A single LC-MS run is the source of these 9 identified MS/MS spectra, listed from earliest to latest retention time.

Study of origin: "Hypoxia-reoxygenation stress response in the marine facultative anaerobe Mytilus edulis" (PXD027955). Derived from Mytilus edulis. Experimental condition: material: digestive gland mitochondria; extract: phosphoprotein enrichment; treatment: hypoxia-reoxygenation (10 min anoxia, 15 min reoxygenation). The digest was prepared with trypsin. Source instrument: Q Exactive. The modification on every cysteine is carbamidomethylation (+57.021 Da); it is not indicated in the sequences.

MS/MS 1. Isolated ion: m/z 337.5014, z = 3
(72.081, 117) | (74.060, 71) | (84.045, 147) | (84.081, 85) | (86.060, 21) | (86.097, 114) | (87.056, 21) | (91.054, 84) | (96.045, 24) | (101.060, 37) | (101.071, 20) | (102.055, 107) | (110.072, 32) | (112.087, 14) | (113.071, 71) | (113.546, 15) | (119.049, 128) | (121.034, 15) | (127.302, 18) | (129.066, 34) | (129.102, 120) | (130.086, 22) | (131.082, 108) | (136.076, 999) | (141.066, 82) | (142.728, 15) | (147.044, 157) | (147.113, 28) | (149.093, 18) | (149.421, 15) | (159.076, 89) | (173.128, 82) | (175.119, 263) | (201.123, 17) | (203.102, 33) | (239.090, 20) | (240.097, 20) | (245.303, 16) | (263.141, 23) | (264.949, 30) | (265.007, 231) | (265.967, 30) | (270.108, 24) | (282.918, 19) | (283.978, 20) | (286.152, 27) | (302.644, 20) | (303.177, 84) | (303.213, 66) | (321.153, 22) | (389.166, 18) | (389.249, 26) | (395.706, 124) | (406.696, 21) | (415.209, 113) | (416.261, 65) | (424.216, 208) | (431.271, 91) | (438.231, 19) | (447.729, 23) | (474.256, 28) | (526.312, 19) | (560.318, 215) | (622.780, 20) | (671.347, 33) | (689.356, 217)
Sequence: YGTEEQKR - secure
Molecular formula: C42H67N13O16; Explained intensity: 60%; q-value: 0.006; Stretches of unproven order: none
Assigned peaks:
imm(T) 74.060
imm(E-H2O) 84.045
imm(K-NH3) 84.081
imm(Q) 101.071
imm(E) 102.055
imm(R-NH3) 112.087
int(GT-CO) 131.082
imm(Y) 136.076
int(GT-H2O) 141.066
int(GT) 159.076
y1 175.119
y2 303.213
y6(2+) 395.706
y7-H2O(2+) 415.209
y7(2+) 424.216
y3 431.271
y4 560.318
y5-H2O 671.347
y5 689.356

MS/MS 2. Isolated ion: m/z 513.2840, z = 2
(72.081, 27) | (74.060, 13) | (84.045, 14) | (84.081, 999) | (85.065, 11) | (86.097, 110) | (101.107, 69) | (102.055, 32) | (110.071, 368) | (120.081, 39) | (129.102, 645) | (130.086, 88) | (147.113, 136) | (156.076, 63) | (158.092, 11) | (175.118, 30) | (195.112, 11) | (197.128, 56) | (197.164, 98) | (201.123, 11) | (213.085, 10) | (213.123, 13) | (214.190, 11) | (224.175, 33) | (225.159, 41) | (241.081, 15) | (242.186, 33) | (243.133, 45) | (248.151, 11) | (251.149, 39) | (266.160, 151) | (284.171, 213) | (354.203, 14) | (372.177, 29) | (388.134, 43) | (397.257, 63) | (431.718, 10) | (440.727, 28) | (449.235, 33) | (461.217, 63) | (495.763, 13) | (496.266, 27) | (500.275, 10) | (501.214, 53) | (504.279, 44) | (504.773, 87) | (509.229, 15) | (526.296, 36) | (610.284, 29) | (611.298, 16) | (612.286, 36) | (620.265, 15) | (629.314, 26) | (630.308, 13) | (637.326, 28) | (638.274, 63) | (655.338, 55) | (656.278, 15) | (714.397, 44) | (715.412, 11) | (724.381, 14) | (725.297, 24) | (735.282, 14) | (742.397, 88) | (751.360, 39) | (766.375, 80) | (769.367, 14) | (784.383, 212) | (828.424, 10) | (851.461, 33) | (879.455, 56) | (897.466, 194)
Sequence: KLEEEIHK - secure
Molecular formula: C45H76N12O15; Explained intensity: 85%; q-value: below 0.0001; Stretches of unproven order: none
Assigned peaks:
imm(E-H2O) 84.045
imm(K-NH3) 84.081
imm(L/I) 86.097
a1 101.107
imm(E) 102.055
imm(H) 110.071
y1-H2O 129.102
y1-NH3 130.086
y1 147.113
a2 214.190
b2-H2O 224.175
b2-NH3 225.159
b2 242.186
int(LE) 243.133
int(IH) 251.149
y2-H2O 266.160
y2 284.171
b3-NH3 354.203
int(LEE) 372.177
int(EEE) 388.134
y3 397.257
b7-NH3(2+) 431.718
y7-NH3(2+) 440.727
y7(2+) 449.235
b4 500.275
int(LEEE) 501.214
parent-H2O(2+) 504.279
parent-NH3(2+) 504.773
y4 526.296
b5-H2O 611.298
b5-NH3 612.286
b5 629.314
y5-H2O 637.326
y5 655.338
a6 714.397
b6-H2O 724.381
b6 742.397
y6-H2O 766.375
y6 784.383
a7 851.461
b7 879.455
y7 897.466

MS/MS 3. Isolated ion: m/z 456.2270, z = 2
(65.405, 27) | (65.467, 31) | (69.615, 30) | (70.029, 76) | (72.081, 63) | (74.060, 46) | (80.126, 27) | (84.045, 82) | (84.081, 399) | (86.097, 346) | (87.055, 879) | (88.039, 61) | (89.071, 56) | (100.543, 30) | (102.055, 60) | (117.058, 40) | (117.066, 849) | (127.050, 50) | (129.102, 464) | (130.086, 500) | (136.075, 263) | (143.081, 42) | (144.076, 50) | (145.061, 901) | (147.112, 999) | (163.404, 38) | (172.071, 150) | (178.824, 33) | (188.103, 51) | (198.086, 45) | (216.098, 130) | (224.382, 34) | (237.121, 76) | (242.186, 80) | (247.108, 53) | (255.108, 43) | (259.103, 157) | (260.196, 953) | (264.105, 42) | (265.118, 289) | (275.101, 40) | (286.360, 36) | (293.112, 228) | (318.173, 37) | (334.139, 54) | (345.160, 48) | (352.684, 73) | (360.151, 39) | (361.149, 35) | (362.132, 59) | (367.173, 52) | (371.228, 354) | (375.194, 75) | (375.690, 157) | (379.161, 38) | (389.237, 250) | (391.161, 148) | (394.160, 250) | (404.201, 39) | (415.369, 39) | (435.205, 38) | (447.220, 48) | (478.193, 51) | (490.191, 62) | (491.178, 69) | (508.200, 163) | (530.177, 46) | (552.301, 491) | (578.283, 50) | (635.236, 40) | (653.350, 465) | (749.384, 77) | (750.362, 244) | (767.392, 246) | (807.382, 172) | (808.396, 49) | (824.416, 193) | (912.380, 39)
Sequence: SGNTYEIK - secure
Molecular formula: C39H62N10O15; Explained intensity: 88%; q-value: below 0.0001; Stretches of unproven order: none
Assigned peaks:
imm(T) 74.060
imm(E-H2O) 84.045
imm(K-NH3) 84.081
imm(L/I) 86.097
imm(N) 87.055
imm(E) 102.055
a2 117.066
b2-H2O 127.050
y1-H2O 129.102
y1-NH3 130.086
imm(Y) 136.075
int(GN-CO) 144.076
b2 145.061
y1 147.112
int(GN) 172.071
int(NT-CO) 188.103
int(NT-H2O) 198.086
int(NT) 216.098
int(TY-CO) 237.121
y2-H2O 242.186
int(TY-H2O) 247.108
b3 259.103
y2 260.196
int(TY) 265.118
int(YE-H2O) 275.101
int(YE) 293.112
y5-H2O(2+) 318.173
b4 360.151
int(NTY-H2O) 361.149
y3-H2O 371.228
y6-H2O(2+) 375.194
y6-NH3(2+) 375.690
int(NTY) 379.161
y3 389.237
int(TYE) 394.160
y7-NH3(2+) 404.201
parent-H2O(2+) 447.220
int(NTYE) 508.200
y4 552.301
b6-NH3 635.236
y5 653.350
y6-H2O 749.384
y6-NH3 750.362
y6 767.392
y7-NH3 807.382
y7 824.416

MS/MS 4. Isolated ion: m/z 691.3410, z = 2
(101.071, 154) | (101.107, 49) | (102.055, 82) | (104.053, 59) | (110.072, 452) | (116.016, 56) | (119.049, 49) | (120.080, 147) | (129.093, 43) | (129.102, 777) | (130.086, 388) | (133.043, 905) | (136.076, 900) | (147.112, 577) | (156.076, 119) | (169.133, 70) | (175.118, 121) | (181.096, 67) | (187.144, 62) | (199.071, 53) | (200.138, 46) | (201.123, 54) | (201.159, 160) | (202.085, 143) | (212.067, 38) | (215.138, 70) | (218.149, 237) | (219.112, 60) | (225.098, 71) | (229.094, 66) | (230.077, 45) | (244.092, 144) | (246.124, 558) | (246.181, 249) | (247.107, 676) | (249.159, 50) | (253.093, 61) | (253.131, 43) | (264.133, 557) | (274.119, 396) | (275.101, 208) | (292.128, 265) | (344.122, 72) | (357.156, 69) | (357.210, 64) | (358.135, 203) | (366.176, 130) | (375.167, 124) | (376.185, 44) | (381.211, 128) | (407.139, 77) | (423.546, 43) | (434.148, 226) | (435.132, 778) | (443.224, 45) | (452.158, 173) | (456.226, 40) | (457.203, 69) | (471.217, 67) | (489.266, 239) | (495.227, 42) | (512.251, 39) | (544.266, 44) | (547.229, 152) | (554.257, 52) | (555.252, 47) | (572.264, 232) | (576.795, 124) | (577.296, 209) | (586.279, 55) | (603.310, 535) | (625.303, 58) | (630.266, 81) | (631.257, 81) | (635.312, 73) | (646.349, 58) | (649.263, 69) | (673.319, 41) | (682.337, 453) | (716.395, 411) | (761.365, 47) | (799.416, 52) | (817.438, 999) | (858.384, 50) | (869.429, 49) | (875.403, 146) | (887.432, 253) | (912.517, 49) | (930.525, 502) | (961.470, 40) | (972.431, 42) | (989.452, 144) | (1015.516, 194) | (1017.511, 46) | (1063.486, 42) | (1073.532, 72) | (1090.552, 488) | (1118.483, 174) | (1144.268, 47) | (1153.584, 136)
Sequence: QYCLTLNNEVK - secure
Molecular formula: C59H96N16O20S; Explained intensity: 67%; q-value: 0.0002; Protein's organism: Mytilus edulis; Stretches of unproven order: Q1-Y2, N8-E9
Assigned peaks:
a1 101.071
imm(K) 101.107
imm(E) 102.055
y1-H2O 129.102
y1-NH3 130.086
imm(C(cam)) 133.043
imm(Y) 136.076
y1 147.112
int(LT-CO) 187.144
int(LT) 215.138
int(NN) 229.094
int(NE) 244.092
y2 246.181
a2 264.133
b2-H2O 274.119
b2-NH3 275.101
b2 292.128
int(CLT-H2O) 357.156
y3-H2O 357.210
int(NNE) 358.135
int(CLT) 375.167
b3-H2O 434.148
b3-NH3 435.132
int(TLNN) 443.224
b3 452.158
int(NNEV) 457.203
int(LNNE) 471.217
y4 489.266
b4-H2O 547.229
y5-NH3 586.279
y5 603.310
b5-NH3 649.263
parent-H2O(2+) 682.337
y6 716.395
b6-H2O 761.365
y7 817.438
b7-H2O 875.403
y8-H2O 912.517
y8 930.525
b8-H2O 989.452
y9-NH3 1073.532
y9 1090.552
b9-H2O 1118.483

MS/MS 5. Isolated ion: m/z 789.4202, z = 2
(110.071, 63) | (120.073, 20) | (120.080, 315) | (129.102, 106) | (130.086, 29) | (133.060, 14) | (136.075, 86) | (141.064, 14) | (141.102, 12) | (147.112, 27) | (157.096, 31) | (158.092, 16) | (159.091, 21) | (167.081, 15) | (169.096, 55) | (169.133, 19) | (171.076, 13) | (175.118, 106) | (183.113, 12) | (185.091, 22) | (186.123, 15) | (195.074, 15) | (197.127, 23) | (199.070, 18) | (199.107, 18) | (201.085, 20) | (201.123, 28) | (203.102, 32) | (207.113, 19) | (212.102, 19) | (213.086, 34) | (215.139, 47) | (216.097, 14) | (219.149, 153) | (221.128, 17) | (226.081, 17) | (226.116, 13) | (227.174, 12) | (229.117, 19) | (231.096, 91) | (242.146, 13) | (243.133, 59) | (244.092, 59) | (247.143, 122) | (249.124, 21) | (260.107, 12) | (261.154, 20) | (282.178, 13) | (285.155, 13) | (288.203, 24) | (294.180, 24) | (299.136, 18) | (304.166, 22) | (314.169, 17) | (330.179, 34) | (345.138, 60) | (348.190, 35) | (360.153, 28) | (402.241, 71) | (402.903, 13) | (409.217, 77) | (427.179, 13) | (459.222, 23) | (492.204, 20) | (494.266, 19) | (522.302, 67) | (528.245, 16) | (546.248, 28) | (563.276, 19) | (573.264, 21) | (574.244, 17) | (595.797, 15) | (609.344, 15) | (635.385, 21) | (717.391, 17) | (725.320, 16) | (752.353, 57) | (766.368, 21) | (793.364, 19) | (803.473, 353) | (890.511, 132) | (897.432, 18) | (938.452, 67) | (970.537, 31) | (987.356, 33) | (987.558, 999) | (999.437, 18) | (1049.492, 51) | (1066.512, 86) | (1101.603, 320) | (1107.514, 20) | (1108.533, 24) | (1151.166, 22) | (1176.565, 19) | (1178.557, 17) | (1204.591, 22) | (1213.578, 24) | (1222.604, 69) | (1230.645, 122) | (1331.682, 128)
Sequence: VFTENPSPALLSFR - secure
Molecular formula: C73H112N18O21; Explained intensity: 70%; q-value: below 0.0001; Protein's organism: Mytilus edulis; Stretches of unproven order: V1-F2, P8-A9, S12-F13
Assigned peaks:
imm(F) 120.080
int(PA-CO) 141.102
int(PS-CO) 157.096
y1-NH3 158.092
int(PS-H2O) 167.081
int(PA) 169.096
y1 175.118
int(LS-H2O) 183.113
int(PS) 185.091
int(LS) 201.123
int(TE-CO) 203.102
int(NP) 212.102
int(TE-H2O) 213.086
int(EN-CO) 216.097
a2 219.149
int(FT-CO) 221.128
int(EN-H2O) 226.081
int(LL) 227.174
int(TE) 231.096
int(EN) 244.092
b2 247.143
int(FT) 249.124
int(PAL) 282.178
int(NPS) 299.136
b3-H2O 330.179
int(TEN) 345.138
b3 348.190
y7(2+) 402.241
y3 409.217
b4-H2O 459.222
int(FTEN) 492.204
y4 522.302
b5-H2O 573.264
b5-NH3 574.244
y5 635.385
y7 803.473
y8 890.511
y9-NH3 970.537
y9 987.558
y10 1101.603
y11 1230.645
y12 1331.682

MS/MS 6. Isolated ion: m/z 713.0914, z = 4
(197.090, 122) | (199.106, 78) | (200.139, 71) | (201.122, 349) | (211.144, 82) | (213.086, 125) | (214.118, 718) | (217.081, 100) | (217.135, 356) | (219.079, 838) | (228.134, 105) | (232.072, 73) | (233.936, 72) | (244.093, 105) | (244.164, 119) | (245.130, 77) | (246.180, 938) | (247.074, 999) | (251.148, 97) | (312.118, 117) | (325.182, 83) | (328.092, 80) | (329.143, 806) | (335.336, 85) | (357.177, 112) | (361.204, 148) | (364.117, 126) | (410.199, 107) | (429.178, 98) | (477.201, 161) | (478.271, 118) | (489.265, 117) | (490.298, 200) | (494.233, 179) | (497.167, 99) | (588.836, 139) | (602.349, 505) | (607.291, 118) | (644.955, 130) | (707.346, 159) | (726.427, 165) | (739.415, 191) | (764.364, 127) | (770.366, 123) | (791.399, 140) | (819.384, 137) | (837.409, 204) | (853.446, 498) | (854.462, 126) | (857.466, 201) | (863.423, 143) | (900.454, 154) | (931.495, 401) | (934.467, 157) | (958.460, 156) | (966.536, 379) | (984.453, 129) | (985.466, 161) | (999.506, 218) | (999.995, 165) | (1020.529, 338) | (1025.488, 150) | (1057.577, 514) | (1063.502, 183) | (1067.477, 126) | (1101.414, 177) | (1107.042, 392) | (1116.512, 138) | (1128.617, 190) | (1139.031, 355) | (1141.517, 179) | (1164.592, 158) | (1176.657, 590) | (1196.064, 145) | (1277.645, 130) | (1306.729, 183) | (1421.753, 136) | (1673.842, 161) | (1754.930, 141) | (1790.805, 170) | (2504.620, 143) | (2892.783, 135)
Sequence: NVDMLSEM[Oxidation]IQDHDEPILNHLQDVK - probable
Molecular formula: C120H193N33O43S2; Explained intensity: 38%; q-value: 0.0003; Protein's organism: Mytilus edulis; Stretches of unproven order: N1-V2, M4-L5, S6-E14, P15-I16, V23-K24
Assigned peaks:
b2-NH3 197.090
b2 214.118
y2 246.180
b3-NH3 312.118
b3 329.143
int(IQD) 357.177
y3 361.204
int(SEM[Oxidation]) 364.117
int(LSEM[Oxidation]) 477.201
int(ILNH) 478.271
y4 489.265
int(IQDH) 494.233
y10(2+) 588.836
y5 602.349
y6 739.415
y7 853.446
y8 966.536
b9-CH4SO 985.466
y19-CH4SO(2+) 1107.042
y19(2+) 1139.031
y10 1176.657

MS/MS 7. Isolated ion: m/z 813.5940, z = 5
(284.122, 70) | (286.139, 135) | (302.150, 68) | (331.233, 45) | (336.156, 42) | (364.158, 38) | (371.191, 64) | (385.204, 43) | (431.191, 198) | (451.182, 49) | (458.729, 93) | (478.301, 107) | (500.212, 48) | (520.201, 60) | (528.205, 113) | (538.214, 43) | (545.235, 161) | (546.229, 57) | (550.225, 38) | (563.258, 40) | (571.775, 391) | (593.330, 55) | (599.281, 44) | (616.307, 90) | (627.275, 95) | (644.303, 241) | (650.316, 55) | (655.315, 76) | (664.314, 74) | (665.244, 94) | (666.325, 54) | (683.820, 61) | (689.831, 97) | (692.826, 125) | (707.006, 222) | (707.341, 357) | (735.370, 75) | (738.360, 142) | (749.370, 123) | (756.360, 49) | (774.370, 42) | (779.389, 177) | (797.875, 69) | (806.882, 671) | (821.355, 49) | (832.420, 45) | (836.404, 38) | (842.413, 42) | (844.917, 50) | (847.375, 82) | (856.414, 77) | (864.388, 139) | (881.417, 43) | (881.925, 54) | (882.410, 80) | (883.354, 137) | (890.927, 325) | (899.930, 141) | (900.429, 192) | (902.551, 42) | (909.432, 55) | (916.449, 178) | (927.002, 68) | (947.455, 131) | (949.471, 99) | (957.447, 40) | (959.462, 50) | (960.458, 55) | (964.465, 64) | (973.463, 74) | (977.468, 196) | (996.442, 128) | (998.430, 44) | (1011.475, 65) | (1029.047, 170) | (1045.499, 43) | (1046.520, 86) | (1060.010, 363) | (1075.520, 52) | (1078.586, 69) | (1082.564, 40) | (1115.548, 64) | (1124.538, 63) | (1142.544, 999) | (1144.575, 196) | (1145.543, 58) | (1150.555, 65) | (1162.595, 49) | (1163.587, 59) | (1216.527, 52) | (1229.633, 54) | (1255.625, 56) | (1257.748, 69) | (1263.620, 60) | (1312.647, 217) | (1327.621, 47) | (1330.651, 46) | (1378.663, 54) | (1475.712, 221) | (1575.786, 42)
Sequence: SFTDSKPHGPSSVGLDVSFPGFENVYGIPEHADDFALK - secure
Molecular formula: C185H267N45O59; Explained intensity: 67%; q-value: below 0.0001; Protein's organism: Mytilus edulis; Stretches of unproven order: S1-T3, K6-G9, P10-V13, G21-F22, N24-V25, A32-D33, A36-K38
Assigned peaks:
int(GLD) 286.139
int(FPG) 302.150
y3 331.233
b3 336.156
int(PEH) 364.158
int(PSSV) 371.191
int(VGLD) 385.204
int(PGFE) 431.191
b4 451.182
y8(2+) 458.729
y4 478.301
b5-H2O 520.201
b5 538.214
int(PGFEN) 545.235
int(PEHAD) 550.225
y10-NH3(2+) 563.258
y10(2+) 571.775
y5 593.330
int(PGFENV) 644.303
b13-H2O(2+) 655.315
b13(2+) 664.314
b14-H2O(2+) 683.820
b14(2+) 692.826
y19(3+) 707.006
y19(3+) isotope 707.341
y13(2+) 738.360
b15(2+) 749.370
y7 779.389
b16-H2O(2+) 797.875
b16(2+) 806.882
y15-NH3(2+) 836.404
y15(2+) 844.917
b17(2+) 856.414
b8-H2O 882.410
b18-H2O(2+) 890.927
b18(2+) 899.930
b18(2+) isotope 900.429
y16(2+) 909.432
y8 916.449
b9 957.447
b19-H2O(2+) 964.465
b19(2+) 973.463
y18(2+) 1011.475
y9 1045.499
y19(2+) 1060.010
y10-H2O 1124.538
y10 1142.544
y11 1255.625
y12 1312.647
b13 1327.621
y13 1475.712

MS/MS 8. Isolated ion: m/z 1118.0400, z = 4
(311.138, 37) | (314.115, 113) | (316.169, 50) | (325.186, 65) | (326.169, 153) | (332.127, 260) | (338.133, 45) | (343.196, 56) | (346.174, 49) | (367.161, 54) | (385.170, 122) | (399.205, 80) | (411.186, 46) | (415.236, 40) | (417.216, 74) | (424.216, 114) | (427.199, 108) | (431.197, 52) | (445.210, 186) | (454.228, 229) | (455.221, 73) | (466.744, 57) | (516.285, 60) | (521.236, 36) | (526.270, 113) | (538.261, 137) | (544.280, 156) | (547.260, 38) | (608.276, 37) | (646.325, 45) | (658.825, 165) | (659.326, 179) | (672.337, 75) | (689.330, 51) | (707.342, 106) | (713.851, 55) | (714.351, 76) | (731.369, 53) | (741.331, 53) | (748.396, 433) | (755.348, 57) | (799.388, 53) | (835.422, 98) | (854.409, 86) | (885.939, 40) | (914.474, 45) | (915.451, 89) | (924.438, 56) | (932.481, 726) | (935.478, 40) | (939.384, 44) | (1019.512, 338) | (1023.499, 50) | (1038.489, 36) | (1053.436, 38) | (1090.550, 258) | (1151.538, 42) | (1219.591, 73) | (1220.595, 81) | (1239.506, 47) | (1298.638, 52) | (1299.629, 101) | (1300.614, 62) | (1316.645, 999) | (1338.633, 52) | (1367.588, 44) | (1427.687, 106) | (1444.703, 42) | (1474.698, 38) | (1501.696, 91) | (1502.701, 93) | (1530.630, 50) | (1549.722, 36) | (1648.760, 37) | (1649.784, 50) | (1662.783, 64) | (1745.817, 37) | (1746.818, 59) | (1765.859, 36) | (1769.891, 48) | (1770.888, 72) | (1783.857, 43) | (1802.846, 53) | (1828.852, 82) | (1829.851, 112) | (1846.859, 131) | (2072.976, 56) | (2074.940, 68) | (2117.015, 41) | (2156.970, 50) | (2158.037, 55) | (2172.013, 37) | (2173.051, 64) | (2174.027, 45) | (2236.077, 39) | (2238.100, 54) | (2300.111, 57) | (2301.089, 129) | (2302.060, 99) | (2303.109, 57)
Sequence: EMALVYFPSPEIDIDRPAM[Oxidation]YPFTPEVQPEASPSPLNYGGK - probable
Molecular formula: C204H302N46O63S2; Explained intensity: 68%; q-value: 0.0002; Protein's organism: Mytilus edulis; Stretches of unproven order: E1-A3, P8-S9, P10-V26, P34-L35, Y37-K40
Assigned peaks:
int(YF) 311.138
b3-H2O 314.115
int(MAL) 316.169
int(VQP) 325.186
int(PEV) 326.169
b3 332.127
int(PFT) 346.174
int(PEAS) 385.170
int(PSPE) 411.186
int(MALV) 415.236
a4 417.216
y4 424.216
b4-H2O 427.199
b4 445.210
int(PEVQ) 454.228
y9(2+) 466.744
a5 516.285
y5-NH3 521.236
b5-H2O 526.270
y5 538.261
b5 544.280
y13(2+) 658.825
y13(2+) isotope 659.326
int(PSPLNY) 672.337
b6-H2O 689.330
b6 707.342
y14-H2O(2+) 713.851
y14-H2O(2+) isotope 714.351
y7-NH3 731.369
y7 748.396
y8 835.422
b7 854.409
y9-H2O 914.474
y9-NH3 915.451
y9 932.481
y10 1019.512
b9 1038.489
y11 1090.550
y12 1219.591
y12 isotope 1220.595
y13-H2O 1298.638
y13-NH3 1299.629
y13 1316.645
y14-NH3 1427.687
y14 1444.703
b13-H2O 1474.698
b19-H2O 2174.027

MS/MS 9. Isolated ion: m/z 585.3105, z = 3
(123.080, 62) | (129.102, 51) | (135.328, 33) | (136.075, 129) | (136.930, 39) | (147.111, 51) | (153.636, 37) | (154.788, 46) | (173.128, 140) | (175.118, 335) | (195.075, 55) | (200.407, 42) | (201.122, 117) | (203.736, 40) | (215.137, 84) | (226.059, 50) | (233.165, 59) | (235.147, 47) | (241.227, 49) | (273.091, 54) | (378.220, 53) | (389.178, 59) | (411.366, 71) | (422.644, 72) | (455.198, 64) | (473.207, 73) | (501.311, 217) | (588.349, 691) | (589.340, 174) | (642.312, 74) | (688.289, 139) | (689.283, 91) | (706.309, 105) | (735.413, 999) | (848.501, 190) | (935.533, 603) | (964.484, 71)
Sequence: QM[Oxidation]ITDTISLFSNLVR - secure
Molecular formula: C76H128N20O25S; Explained intensity: 74%; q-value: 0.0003; Protein's organism: Mytilus edulis; Stretches of unproven order: Q1-I3, T4-T6, N12-V14
Assigned peaks:
int(IS-CO) 173.128
y1 175.118
int(IS) 201.122
int(IT) 215.137
b3 389.178
b4-NH3 473.207
y4 501.311
y5 588.349
b6-CH4SO 642.312
b6-H2O 688.289
b6-NH3 689.283
b6 706.309
y6 735.413
y7 848.501
y8 935.533